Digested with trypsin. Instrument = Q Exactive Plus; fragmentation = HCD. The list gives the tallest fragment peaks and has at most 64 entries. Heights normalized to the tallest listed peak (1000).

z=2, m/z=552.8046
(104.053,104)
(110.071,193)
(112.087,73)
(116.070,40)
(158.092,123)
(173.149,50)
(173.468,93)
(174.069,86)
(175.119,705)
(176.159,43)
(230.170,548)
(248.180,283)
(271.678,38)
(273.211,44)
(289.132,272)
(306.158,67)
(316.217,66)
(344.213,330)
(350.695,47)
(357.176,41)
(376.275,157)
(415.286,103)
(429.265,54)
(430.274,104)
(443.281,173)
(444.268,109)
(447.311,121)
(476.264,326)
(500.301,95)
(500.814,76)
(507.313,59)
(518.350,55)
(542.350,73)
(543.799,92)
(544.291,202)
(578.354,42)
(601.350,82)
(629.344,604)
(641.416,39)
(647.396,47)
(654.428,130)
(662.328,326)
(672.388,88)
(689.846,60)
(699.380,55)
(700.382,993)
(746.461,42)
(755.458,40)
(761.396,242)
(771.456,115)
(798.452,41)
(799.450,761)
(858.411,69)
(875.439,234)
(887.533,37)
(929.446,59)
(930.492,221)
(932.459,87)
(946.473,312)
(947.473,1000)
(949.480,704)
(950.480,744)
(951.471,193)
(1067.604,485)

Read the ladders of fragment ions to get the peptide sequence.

Precursor m/z 552.8046 at 2+ works out to 1103.595 Da neutral mass.

With water plus a proton (19.018) as the starting point, the y ladder from the C-terminus reads:
y1 175.119: +156.101 = R
y2 306.158: +131.039 = M
y4 476.264: +170.106 = a gap, perhaps A + V, or G + L/I
y ion 662.328: +186.064 = a gap, perhaps W, or A + D, or E + G
y ion 761.396: +99.068 = V
Delta mass, final y ion to intact peptide (MH+): 343.21 = N with the terminal +229.16

Reading from the N-terminal end, the b series starts at a proton (1.007):
b1 344.213: +343.206 = N with the terminal +229.16
b2 443.281: +99.068 = V
b3 500.301: +57.020 = G
b4 629.344: +129.043 = E
b5 700.382: +71.038 = A
b6 799.450: +99.068 = V
b7 930.492: +131.042 = M
From: last b ion; to: whole peptide (MH+ - H2O); difference: 156.10 = R

(+229.16)-NVGEAVMR, calculated mass 1103.596 Da, is the peptide that was matched.

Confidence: 0.99
Peak identities:
m/z 175.119: y(1)+
m/z 306.158: y(2)+
m/z 476.264: y(4)+
m/z 662.328: y(6)+
m/z 761.396: y(7)+
m/z 344.213: b(1)+
m/z 443.281: b(2)+
m/z 500.301: b(3)+
m/z 629.344: b(4)+
m/z 700.382: b(5)+
m/z 799.450: b(6)+
m/z 930.492: b(7)+
m/z 158.092: y(1)-NH3+
m/z 289.132: y(2)-NH3+
m/z 316.217: a(1)+
m/z 415.286: a(2)+
m/z 601.350: a(4)+
m/z 672.388: a(5)+
m/z 771.456: a(6)+
m/z 543.799: prec-H2O++
m/z 544.291: prec-NH3++
m/z 357.176: int. VGEA
m/z 104.053: immonium M
m/z 112.087: immonium R-NH3
m/z 230.170: intact tag